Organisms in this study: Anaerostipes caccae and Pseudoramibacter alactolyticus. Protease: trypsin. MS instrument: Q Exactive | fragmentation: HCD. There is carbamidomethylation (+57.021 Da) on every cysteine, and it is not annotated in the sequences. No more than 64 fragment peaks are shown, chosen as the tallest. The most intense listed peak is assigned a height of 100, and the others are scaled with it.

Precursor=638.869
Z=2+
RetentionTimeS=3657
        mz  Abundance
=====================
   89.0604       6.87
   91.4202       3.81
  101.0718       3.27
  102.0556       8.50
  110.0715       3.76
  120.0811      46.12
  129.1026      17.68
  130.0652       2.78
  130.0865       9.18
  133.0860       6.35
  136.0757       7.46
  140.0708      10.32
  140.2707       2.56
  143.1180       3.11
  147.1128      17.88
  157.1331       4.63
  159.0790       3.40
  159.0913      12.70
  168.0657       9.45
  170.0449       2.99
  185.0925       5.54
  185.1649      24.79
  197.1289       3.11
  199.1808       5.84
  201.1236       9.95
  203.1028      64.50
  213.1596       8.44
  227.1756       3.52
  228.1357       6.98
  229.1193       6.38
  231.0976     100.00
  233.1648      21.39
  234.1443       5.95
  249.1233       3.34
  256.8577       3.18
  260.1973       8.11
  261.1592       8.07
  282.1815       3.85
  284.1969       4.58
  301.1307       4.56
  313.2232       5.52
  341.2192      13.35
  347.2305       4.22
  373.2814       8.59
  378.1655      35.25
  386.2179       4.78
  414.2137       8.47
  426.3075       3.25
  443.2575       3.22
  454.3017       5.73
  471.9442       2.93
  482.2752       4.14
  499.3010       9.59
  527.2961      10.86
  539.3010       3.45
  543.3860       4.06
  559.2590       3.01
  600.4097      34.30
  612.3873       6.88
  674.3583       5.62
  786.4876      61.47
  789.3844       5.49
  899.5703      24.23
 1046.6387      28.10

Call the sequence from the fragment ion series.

Precursor m/z 638.869 at 2+ works out to 1275.723 Da neutral mass.

y series, C-terminal residue first, counted from water plus a proton (19.018):
y1 147.1128: +128.0950 = K
y2 260.1973: +113.0845 = L/I
y3 373.2814: +113.0841 = L/I
y5 543.3860: +170.1046 = a gap consistent with A + V, or G + L/I
y6 600.4097: +57.0237 = G
y7 786.4876: +186.0779 = W
y8 899.5703: +113.0827 = L/I
y9 1046.6387: +147.0684 = F
From the last y ion to the whole peptide (MH+): 230.09 = a gap consistent with E + T, or M + V

b ladder as read from the N-terminus, with a proton (1.007) as the base:
b2 231.0976: +230.0903 = a gap consistent with E + T, or M + V
b3 378.1655: +147.0679 = F

Reading, N- to C-terminus: [230.0903]FLWG[170.1046]LLK (unresolved stretches are given as masses). Any L could be I.

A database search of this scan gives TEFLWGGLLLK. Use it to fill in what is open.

The gap of 230.0903 is TE, calculated 230.090.
The gap of 170.1046 is GL, calculated 170.106.
Peptide mass: 1275.723 Da (calculated).

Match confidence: 0.99
Marked peaks:
ion	m/z
imm(E)	102.06
imm(F)	120.08
y1-H2O	129.10
y1-NH3	130.09
y1	147.11
imm(W)	159.09
int(LL-CO)	199.18
a2	203.10
int(LL)	227.18
int(GGL)	228.14
b2	231.10
int(FL-CO)	233.16
y2	260.20
int(FL)	261.16
int(GLL)	284.20
int(WGG)	301.13
int(GGLL)	341.22
y3	373.28
b3	378.17
int(LWGG)	414.21
y5	543.39
y6	600.41
y7	786.49
y8	899.57
y9	1046.64